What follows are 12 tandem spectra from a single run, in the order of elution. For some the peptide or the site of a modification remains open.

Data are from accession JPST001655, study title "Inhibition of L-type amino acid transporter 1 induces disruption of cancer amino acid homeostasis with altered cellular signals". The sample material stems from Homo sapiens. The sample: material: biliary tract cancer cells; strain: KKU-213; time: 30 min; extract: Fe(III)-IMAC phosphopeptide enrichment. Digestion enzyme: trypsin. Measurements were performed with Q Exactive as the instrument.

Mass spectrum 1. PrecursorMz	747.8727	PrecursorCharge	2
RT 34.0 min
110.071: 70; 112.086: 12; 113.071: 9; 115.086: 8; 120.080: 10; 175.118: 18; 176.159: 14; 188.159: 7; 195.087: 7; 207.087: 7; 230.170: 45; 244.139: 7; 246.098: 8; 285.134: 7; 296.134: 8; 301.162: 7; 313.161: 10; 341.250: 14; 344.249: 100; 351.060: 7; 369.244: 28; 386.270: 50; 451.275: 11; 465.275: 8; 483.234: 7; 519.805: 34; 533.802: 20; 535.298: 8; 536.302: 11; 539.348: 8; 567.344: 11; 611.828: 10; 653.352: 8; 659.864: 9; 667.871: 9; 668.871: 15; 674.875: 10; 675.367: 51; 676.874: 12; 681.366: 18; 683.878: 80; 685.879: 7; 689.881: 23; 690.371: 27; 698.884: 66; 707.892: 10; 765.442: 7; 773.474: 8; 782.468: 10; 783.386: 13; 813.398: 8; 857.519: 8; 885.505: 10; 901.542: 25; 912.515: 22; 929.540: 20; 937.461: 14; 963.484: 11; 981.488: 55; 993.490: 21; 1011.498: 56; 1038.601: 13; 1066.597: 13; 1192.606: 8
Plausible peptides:
1) [+229.1629]-RPTPTFHSS[+79.9663]R	0.90
2) [+229.1629]-RPTPTFHS[+79.9663]SR	0.05
Positional isomers that this scan does not fully resolve.
Observed mass: 1493.731 Da
Peak assignments (best match): 110.071 (imm(H)); 112.086 (imm(R-NH3)); 120.080 (imm(F)); 175.118 (y1); 230.170 (cleaved tag); 244.139 (y2-H3PO4); 386.270 (b1); 465.275 (b6++); 483.234 (int. PTFH); 533.802 (b7++); 567.344 (b3-NH3); 611.828 (b9-H3PO4++); 698.884 (prec-H3PO4++); 765.442 (b5-NH3); 782.468 (b5); 813.398 (y7-H3PO4); 901.542 (a6); 912.515 (b6-NH3); 929.540 (b6); 1011.498 (y9-H3PO4); 1038.601 (a7); 1066.597 (b7)

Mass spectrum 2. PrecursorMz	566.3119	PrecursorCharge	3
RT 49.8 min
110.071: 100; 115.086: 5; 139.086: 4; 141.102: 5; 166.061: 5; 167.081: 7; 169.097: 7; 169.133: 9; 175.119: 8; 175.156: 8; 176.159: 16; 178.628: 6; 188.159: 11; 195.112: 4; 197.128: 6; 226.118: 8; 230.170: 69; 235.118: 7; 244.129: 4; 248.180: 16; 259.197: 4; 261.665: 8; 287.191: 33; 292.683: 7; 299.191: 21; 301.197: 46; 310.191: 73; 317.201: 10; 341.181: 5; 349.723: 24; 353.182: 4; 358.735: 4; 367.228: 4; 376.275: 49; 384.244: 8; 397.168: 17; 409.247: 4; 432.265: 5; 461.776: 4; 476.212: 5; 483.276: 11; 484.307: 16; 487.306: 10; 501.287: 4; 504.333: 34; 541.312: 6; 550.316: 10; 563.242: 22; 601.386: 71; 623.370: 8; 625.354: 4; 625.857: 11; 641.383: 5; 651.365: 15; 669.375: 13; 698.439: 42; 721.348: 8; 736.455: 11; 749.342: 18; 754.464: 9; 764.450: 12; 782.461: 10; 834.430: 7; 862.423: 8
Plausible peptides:
1) [+229.1629]-S[+79.9663]PSPALHPPQK[+229.1629]	0.95
Observed mass: 1695.914 Da
Peak assignments: 110.071 (imm(H)); 141.102 (int. PA-CO); 169.097 (int. PA); 195.112 (int. PP); 226.118 (int. PQ); 230.170 (cleaved tag); 235.118 (int. HP); 292.683 (y3-NH3++); 301.197 (y3++); 349.723 (y4++); 353.182 (int. PSPA); 376.275 (y1); 397.168 (b1); 476.212 (b2-H2O); 483.276 (b3-H3PO4); 487.306 (y2-NH3); 504.333 (y2); 563.242 (b3-H2O); 601.386 (y3); 651.365 (b5-H3PO4); 698.439 (y4); 721.348 (a5); 749.342 (b5); 764.450 (b6-H3PO4); 834.430 (a6); 862.423 (b6)

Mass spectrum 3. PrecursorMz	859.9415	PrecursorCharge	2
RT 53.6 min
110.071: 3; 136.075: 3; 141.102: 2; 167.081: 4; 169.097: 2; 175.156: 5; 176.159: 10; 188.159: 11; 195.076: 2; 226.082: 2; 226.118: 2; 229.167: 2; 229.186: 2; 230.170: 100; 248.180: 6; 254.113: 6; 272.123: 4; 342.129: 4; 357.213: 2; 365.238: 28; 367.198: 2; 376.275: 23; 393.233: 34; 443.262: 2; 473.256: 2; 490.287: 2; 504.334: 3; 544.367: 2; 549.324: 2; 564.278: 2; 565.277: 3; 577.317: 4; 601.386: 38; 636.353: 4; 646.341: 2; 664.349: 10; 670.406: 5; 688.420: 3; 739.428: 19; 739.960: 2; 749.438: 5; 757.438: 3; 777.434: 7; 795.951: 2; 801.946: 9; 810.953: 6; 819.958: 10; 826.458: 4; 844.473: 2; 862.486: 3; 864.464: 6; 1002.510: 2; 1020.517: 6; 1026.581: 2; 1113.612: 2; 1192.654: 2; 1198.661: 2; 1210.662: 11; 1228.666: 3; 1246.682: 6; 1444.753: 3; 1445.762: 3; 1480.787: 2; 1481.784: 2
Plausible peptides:
1) [+229.1629]-YPSSISSS[+79.9663]PQK[+229.1629]	0.60
2) [+229.1629]-YPSSISS[+79.9663]SPQK[+229.1629]	0.40
Positional isomers that this scan does not fully resolve.
Observed mass: 1717.868 Da
Peak assignments (best match): 136.075 (imm(Y)); 226.118 (int. PQ); 230.170 (cleaved tag); 254.113 (int. PSS-H2O); 272.123 (int. PSS); 365.238 (a1); 376.275 (y1); 393.233 (b1); 490.287 (b2); 504.334 (y2); 549.324 (a3); 577.317 (b3); 601.386 (y3); 636.353 (a4); 646.341 (b4-H2O); 664.349 (b4); 670.406 (y4-H3PO4); 749.438 (a5); 757.438 (y5-H3PO4); 777.434 (b5); 810.953 (prec-H3PO4++); 844.473 (y6-H3PO4); 864.464 (b6); 1020.517 (b8-H3PO4); 1228.666 (y10-H3PO4)

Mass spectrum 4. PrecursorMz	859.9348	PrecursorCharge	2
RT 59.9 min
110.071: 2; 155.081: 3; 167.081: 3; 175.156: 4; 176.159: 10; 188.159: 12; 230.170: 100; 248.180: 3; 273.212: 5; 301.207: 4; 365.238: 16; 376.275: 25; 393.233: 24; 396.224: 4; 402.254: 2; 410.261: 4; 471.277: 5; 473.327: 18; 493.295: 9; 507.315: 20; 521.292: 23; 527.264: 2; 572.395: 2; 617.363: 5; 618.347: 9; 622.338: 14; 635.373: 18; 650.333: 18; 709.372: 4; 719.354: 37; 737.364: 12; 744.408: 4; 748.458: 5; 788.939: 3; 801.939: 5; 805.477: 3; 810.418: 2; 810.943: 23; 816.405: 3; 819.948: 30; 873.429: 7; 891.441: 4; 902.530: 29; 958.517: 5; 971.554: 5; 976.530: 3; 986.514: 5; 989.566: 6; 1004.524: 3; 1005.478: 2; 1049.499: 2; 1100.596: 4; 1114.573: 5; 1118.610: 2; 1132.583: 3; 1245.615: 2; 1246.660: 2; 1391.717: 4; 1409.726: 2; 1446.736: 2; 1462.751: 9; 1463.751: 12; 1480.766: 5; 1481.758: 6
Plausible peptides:
1) [+229.1629]-YQES[+79.9663]PGIQMK[+229.1629]	0.99
Observed mass: 1717.855 Da
Peak assignments: 155.081 (int. PG); 230.170 (cleaved tag); 365.238 (a1); 376.275 (y1); 393.233 (b1); 396.224 (int. PGIQ); 493.295 (a2); 507.315 (y2); 521.292 (b2); 527.264 (int. PGIQM); 617.363 (y3-H2O); 618.347 (y3-NH3); 622.338 (a3); 635.373 (y3); 650.333 (b3); 719.354 (b4-H3PO4); 748.458 (y4); 805.477 (y5); 810.943 (prec-H3PO4++); 816.405 (b5-H3PO4); 873.429 (b6-H3PO4); 902.530 (y6); 971.554 (y7-H3PO4); 986.514 (b7-H3PO4); 1100.596 (y8-H3PO4); 1114.573 (b8-H3PO4); 1245.615 (b9-H3PO4)

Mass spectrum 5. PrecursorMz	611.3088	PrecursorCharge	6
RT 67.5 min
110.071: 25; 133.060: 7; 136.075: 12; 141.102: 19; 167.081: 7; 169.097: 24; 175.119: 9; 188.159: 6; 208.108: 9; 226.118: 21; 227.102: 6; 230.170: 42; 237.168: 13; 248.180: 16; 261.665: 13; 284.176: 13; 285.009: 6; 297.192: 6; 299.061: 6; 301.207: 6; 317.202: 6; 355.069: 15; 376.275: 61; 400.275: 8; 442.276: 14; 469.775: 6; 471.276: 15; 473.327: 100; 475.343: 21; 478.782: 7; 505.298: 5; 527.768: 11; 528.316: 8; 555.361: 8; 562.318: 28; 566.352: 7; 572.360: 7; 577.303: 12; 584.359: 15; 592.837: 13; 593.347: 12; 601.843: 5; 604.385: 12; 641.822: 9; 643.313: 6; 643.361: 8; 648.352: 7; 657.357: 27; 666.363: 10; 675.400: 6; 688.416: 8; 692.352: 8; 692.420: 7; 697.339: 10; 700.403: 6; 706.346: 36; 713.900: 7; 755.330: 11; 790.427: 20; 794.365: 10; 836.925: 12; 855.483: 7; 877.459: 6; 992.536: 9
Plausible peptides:
1) [+229.1629]-AST[+79.9663]PQPAPAGVPALASQHPPEEEVHYHLPVAR	0.75
2) [+229.1629]-AS[+79.9663]TPQPAPAGVPALASQHPPEEEVHYHLPVAR	0.15
Positional isomers that this scan does not fully resolve.
Observed mass: 3661.809 Da
Peak assignments (best match): 110.071 (imm(H)); 136.075 (imm(Y)); 175.119 (y1); 230.170 (cleaved tag); 301.207 (b1); 442.276 (y4); 471.276 (b3-H3PO4); 555.361 (y5); 692.420 (y6); 794.365 (b5); 836.925 (y14++); 855.483 (y7); 992.536 (y8)

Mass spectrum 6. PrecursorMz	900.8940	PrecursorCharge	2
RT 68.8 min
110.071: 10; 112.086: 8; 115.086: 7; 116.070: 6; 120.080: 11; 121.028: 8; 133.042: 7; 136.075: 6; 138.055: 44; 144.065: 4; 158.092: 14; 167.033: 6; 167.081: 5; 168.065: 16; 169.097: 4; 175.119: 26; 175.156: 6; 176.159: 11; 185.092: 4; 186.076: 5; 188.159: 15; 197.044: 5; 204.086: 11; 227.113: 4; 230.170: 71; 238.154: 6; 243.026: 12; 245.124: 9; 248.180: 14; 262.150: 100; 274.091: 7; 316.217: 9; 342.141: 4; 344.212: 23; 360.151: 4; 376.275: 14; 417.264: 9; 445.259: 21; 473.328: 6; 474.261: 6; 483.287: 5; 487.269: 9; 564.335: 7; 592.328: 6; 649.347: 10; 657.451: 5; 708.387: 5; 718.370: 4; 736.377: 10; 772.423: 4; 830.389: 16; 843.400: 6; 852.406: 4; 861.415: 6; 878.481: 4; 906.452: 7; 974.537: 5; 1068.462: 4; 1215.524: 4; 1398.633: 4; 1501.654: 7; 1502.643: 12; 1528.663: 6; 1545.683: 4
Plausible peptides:
1) [+229.1629]-NTFGSTS[+79.9663]LC[+57.0215]FDSR	0.60
2) [+229.1629]-NTFGST[+79.9663]SLC[+57.0215]FDSR	0.30
3) [+229.1629]-NTFGS[+79.9663]TSLC[+57.0215]FDSR	0.05
Positional isomers that this scan does not fully resolve.
Observed mass: 1799.773 Da
Peak assignments (best match): 112.086 (imm(R-NH3)); 120.080 (imm(F)); 133.042 (imm(C(cam))); 158.092 (y1-NH3); 175.119 (y1); 230.170 (cleaved tag); 245.124 (y2-NH3); 262.150 (y2); 316.217 (a1); 344.212 (b1); 360.151 (y3-NH3); 417.264 (a2); 445.259 (b2); 564.335 (a3); 592.328 (b3); 649.347 (b4); 708.387 (a5); 718.370 (b5-H2O); 736.377 (b5); 906.452 (b7-H3PO4)

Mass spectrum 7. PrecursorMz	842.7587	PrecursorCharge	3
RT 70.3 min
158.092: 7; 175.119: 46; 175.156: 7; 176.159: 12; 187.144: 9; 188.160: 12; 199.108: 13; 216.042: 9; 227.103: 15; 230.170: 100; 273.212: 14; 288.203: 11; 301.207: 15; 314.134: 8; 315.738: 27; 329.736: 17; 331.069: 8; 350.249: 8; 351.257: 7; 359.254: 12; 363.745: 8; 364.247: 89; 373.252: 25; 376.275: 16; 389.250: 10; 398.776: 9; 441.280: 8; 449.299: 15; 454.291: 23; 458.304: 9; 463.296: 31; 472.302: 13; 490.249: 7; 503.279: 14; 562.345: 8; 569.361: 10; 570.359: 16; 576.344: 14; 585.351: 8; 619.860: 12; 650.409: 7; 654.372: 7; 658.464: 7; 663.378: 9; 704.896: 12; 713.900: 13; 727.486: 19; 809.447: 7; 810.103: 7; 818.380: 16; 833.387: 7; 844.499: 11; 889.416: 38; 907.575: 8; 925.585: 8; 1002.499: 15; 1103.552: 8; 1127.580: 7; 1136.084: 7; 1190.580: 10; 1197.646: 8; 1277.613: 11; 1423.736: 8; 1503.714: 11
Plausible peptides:
1) [+229.1629]-AK[+229.1629]S[+79.9663]PTPESSTIASY[+79.9663]VTLR	0.75
2) [+229.1629]-AK[+229.1629]SPT[+79.9663]PESSTIASY[+79.9663]VTLR	0.25
Positional isomers that this scan does not fully resolve.
Observed mass: 2525.254 Da
Peak assignments (best match): 158.092 (y1-NH3); 175.119 (y1); 199.108 (int. PT); 216.042 (imm(Y(ph))); 227.103 (int. PE); 230.170 (cleaved tag); 273.212 (a1); 288.203 (y2); 301.207 (b1); 314.134 (int. PES); 329.736 (b2++); 331.069 (int. SY[+79.9663]); 364.247 (b3-H3PO4++); 389.250 (y3); 463.296 (b5-H3PO4++); 503.279 (b5-H2O++); 576.344 (b7-H3PO4++); 619.860 (b8-H3PO4++); 658.464 (b2); 663.378 (b9-H3PO4++); 713.900 (b10-H3PO4++); 727.486 (b3-H3PO4); 810.103 (prec-H3PO4+++); 818.380 (y6); 889.416 (y7); 925.585 (b5-H3PO4); 1002.499 (y8); 1103.552 (y9); 1190.580 (y10); 1277.613 (y11); 1503.714 (y13)

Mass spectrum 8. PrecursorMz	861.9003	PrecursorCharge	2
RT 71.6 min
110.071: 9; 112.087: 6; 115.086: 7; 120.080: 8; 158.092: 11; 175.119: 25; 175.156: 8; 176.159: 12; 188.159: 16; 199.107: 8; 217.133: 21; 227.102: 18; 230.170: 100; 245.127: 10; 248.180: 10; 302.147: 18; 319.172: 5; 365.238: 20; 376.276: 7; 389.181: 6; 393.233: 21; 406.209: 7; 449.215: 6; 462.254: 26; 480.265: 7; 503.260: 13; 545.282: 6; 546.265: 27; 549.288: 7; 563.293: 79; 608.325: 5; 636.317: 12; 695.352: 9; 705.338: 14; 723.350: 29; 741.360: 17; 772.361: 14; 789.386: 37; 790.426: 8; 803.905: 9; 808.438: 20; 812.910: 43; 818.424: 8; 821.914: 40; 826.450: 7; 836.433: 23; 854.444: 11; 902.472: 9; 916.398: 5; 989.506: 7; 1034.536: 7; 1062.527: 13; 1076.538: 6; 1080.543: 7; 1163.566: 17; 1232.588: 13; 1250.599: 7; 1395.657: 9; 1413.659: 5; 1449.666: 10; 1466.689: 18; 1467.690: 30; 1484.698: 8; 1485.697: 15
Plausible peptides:
1) [+229.1629]-YS[+79.9663]SSSIPEPFGSR	0.75
2) [+229.1629]-YSS[+79.9663]SSIPEPFGSR	0.20
Positional isomers that this scan does not fully resolve.
Observed mass: 1721.786 Da
Peak assignments (best match): 112.087 (imm(R-NH3)); 120.080 (imm(F)); 158.092 (y1-NH3); 175.119 (y1); 199.107 (int. PE-CO); 227.102 (int. PE); 230.170 (cleaved tag); 245.127 (y2-NH3); 302.147 (y3-NH3); 319.172 (y3); 365.238 (a1); 389.181 (int. PFGS); 393.233 (b1); 449.215 (y4-NH3); 462.254 (b2-H3PO4); 545.282 (y5-H2O); 546.265 (y5-NH3); 549.288 (b3-H3PO4); 563.293 (y5); 636.317 (b4-H3PO4); 723.350 (b5-H3PO4); 772.361 (y7-NH3); 789.386 (y7); 812.910 (prec-H3PO4++); 836.433 (b6-H3PO4); 902.472 (y8); 916.398 (b6-H2O); 989.506 (y9); 1062.527 (b8-H3PO4); 1076.538 (y10); 1163.566 (y11); 1232.588 (y12-H3PO4)

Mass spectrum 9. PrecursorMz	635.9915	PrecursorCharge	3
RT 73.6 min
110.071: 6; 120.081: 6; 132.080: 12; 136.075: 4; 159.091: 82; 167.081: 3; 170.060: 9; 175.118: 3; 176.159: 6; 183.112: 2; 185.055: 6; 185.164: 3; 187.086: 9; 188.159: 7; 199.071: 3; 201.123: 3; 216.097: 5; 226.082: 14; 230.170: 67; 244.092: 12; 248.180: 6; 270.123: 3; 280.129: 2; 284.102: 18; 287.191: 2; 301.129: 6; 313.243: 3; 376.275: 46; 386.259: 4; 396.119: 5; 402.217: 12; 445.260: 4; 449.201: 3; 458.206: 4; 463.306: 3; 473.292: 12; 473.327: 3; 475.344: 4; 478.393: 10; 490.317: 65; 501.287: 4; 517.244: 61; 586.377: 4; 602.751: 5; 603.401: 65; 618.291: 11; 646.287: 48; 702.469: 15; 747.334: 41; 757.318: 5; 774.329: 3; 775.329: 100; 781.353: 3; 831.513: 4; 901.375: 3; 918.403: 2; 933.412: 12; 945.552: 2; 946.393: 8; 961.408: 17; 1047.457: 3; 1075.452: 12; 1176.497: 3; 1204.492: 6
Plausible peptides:
1) [+229.1629]-GDDEEWNEVLNK[+229.1629]	0.99
Observed mass: 1904.953 Da
Peak assignments: 159.091 (imm(W)); 216.097 (int. NE-CO); 226.082 (int. NE-H2O); 230.170 (cleaved tag); 244.092 (int. NE); 287.191 (b1); 301.129 (int. WN); 376.275 (y1); 402.217 (b2); 473.292 (y2-NH3); 490.317 (y2); 517.244 (b3); 586.377 (y3-NH3); 603.401 (y3); 618.291 (a4); 646.287 (b4); 702.469 (y4); 747.334 (a5); 757.318 (b5-H2O); 775.329 (b5); 831.513 (y5); 933.412 (a6); 945.552 (y6); 961.408 (b6); 1047.457 (a7); 1075.452 (b7); 1176.497 (a8); 1204.492 (b8)

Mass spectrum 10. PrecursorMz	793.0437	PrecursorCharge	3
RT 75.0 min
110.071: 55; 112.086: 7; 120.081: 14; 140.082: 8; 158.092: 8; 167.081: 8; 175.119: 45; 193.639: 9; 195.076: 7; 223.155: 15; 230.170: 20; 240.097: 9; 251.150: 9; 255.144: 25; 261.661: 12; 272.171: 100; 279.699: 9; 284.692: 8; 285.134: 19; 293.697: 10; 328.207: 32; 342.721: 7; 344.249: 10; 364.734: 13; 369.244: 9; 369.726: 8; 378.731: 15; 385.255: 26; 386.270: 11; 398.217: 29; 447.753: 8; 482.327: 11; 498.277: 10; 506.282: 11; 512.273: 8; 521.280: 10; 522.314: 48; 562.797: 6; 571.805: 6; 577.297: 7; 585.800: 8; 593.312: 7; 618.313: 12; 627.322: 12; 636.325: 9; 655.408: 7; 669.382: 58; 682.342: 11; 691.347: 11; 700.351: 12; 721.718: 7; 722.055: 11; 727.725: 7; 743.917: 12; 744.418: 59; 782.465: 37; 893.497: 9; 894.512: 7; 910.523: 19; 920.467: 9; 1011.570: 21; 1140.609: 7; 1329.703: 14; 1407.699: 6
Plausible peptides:
1) [+229.1629]-RLSS[+79.9663]TSS[+79.9663]EETQLFHIPR	0.30
2) [+229.1629]-RLSS[+79.9663]TS[+79.9663]SEETQLFHIPR	0.30
3) [+229.1629]-RLS[+79.9663]STSS[+79.9663]EETQLFHIPR	0.15
4) [+229.1629]-RLS[+79.9663]STS[+79.9663]SEETQLFHIPR	0.15
Positional isomers that this scan does not fully resolve.
Observed mass: 2376.109 Da
Peak assignments (best match): 110.071 (imm(H)); 112.086 (imm(R-NH3)); 120.081 (imm(F)); 158.092 (y1-NH3); 175.119 (y1); 193.639 (b1++); 223.155 (int. HI-CO); 230.170 (cleaved tag); 251.150 (int. HI); 255.144 (y2-NH3); 261.661 (y4++); 272.171 (y2); 284.692 (b3-H2O++); 285.134 (int. FH); 293.697 (b3++); 328.207 (b4-H3PO4++); 378.731 (b5-H3PO4++); 385.255 (y3); 386.270 (b1); 398.217 (int. LFH); 482.327 (b2-NH3); 522.314 (y4); 655.408 (b4-H3PO4); 669.382 (y5); 782.465 (y6); 893.497 (y7-NH3); 910.523 (y7); 1011.570 (y8); 1140.609 (y9)

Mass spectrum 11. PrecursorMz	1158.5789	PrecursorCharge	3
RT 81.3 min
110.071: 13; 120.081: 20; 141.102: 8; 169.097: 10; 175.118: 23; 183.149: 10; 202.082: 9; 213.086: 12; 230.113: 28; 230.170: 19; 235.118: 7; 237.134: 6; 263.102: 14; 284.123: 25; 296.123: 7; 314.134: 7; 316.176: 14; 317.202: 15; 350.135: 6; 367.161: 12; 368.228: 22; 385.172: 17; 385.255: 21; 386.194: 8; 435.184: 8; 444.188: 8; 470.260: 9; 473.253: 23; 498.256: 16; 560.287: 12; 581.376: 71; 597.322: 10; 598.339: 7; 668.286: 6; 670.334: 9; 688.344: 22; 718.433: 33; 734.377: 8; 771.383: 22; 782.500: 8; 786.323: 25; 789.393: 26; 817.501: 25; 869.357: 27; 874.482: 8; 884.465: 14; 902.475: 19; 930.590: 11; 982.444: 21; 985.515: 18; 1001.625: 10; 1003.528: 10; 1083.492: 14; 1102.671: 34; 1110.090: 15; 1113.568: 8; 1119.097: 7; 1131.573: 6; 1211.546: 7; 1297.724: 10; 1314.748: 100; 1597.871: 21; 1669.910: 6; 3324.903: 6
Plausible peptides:
1) [+229.1629]-SSS[+79.9663]SQTLTQFDSNIAPADPDTAIVHPVPIR	0.50
2) [+229.1629]-SS[+79.9663]SSQTLTQFDSNIAPADPDTAIVHPVPIR	0.30
3) [+229.1629]-SSSS[+79.9663]QTLTQFDSNIAPADPDTAIVHPVPIR	0.20
Positional isomers that this scan does not fully resolve.
Observed mass: 3472.715 Da
Peak assignments (best match): 110.071 (imm(H)); 120.081 (imm(F)); 141.102 (int. AP-CO); 169.097 (int. AP); 175.118 (y1); 202.082 (int. SN); 213.086 (int. DP); 230.113 (int. QT); 230.170 (cleaved tag); 235.118 (int. HP); 237.134 (int. VH); 263.102 (int. FD); 284.123 (int. PAD); 296.123 (int. PDT-H2O); 314.134 (int. PDT); 317.202 (b1); 350.135 (int. FDS); 368.228 (y3-NH3); 385.172 (int. PDTA); 385.255 (y3); 473.253 (b3-H3PO4); 498.256 (int. PDTAI); 560.287 (b4-H3PO4); 581.376 (y5); 597.322 (int. PDTAIV); 688.344 (b5-H3PO4); 718.433 (y6); 786.323 (b5); 789.393 (b6-H3PO4); 817.501 (y7); 869.357 (b6-H2O); 902.475 (b7-H3PO4); 930.590 (y8); 982.444 (b7-H2O); 1001.625 (y9); 1003.528 (b8-H3PO4); 1083.492 (b8-H2O); 1102.671 (y10); 1131.573 (b9-H3PO4); 1211.546 (b9-H2O); 1297.724 (y12-NH3); 1314.748 (y12); 1597.871 (y15)

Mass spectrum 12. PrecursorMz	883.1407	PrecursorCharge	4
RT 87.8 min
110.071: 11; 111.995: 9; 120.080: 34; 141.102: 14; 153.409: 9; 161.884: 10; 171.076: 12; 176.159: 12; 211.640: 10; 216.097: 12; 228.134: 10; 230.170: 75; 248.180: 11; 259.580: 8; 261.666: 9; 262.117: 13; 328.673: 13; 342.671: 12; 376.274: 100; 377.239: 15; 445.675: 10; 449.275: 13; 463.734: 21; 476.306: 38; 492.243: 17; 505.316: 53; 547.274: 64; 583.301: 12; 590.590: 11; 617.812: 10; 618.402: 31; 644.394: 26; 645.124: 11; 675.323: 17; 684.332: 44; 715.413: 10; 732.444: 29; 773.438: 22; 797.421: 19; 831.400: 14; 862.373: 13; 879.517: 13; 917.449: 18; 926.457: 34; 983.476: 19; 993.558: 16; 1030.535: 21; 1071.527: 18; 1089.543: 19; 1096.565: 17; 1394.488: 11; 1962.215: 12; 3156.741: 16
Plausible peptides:
1) [+229.1629]-MADHLEGLS[+79.9663]SDDEETS[+79.9663]TDITNFNLEK[+229.1629]	0.20
2) [+229.1629]-MADHLEGLS[+79.9663]S[+79.9663]DDEETSTDITNFNLEK[+229.1629]	0.15
3) [+229.1629]-MADHLEGLS[+79.9663]SDDEET[+79.9663]STDITNFNLEK[+229.1629]	0.10
4) [+229.1629]-MADHLEGLS[+79.9663]SDDEETST[+79.9663]DITNFNLEK[+229.1629]	0.10
Positional isomers that this scan does not fully resolve.
Observed mass: 3528.534 Da
Peak assignments (best match): 110.071 (imm(H)); 120.080 (imm(F)); 216.097 (int. TN); 228.134 (int. NL); 230.170 (cleaved tag); 262.117 (int. NF); 342.671 (b4++); 376.274 (y1); 463.734 (b6++); 492.243 (b7++); 505.316 (y2); 547.274 (b3); 583.301 (b9-H3PO4++); 618.402 (y3); 684.332 (b4); 715.413 (y4-NH3); 732.444 (y4); 797.421 (b5); 879.517 (y5); 926.457 (b6); 983.476 (b7); 993.558 (y6); 1096.565 (b8)